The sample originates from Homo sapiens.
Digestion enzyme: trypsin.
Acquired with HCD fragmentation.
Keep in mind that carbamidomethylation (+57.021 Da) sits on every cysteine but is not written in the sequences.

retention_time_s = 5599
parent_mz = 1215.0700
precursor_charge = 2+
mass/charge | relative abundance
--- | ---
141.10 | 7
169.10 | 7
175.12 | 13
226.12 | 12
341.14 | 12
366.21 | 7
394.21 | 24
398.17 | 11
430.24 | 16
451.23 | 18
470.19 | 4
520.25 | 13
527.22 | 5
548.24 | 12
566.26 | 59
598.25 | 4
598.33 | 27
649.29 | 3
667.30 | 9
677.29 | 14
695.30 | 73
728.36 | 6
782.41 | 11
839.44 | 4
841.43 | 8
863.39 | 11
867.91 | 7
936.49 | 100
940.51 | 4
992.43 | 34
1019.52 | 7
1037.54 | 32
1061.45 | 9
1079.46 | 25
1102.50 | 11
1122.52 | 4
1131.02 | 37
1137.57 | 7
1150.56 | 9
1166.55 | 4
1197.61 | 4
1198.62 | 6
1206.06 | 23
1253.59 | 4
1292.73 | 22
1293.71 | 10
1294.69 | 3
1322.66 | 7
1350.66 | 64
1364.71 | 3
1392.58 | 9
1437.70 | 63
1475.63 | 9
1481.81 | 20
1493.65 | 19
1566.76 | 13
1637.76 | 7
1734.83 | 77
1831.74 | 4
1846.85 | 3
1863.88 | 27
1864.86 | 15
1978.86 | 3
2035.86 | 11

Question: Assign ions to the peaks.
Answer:
mz,ion
175.12,y1 +R
430.24,y4 +GPT
598.33,y6 +PA
782.41,y8 +PS
839.44,y9 +G
936.49,y10 +P
1037.54,y11 +T
1350.66,y14 +PSE
1437.70,y15 +S
1566.76,y16 +E
1637.76,y17 +A
1734.83,y18 +P
867.91,y18 2+
1863.88,y19 +E
1102.50,y23 2+
1131.02,y24 2+ +G
1166.55,y25 2+ +A
169.10,b2 +PA
226.12,b3 +G
394.21,b5 +PA
451.23,b6 +G
566.26,b7 +D
695.30,b8 +E
863.39,b10 +PA
992.43,b11 +E
1079.46,b12 +S
1392.58,b15 +PSE
1493.65,b16 +T
1019.52,y11-H2O
1846.85,y19-NH3
1122.52,y24-NH3 2+
548.24,b7-H2O
677.29,b8-H2O
1061.45,b12-H2O
1475.63,b16-H2O
141.10,a2
366.21,a5
667.30,a8
1206.06,p-H2O 2+
341.14,internal PAGD
470.19,internal PAGDE

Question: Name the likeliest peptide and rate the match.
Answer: PAGPAGDEPAESPSETPGPSPAGPTR
Confidence: 99%

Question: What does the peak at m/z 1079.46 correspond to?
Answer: For m/z 1079.46, the assignment is b12: the first 12 residues (PAGPAGDEPAES), charge 1+.

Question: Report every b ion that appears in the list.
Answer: b2, b3, b5, b6, b7, b8, b10, b11, b12, b15 and b16.

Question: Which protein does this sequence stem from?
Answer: Opioid growth factor receptor (OGFR, Q9NZT2), residues 566 to 591.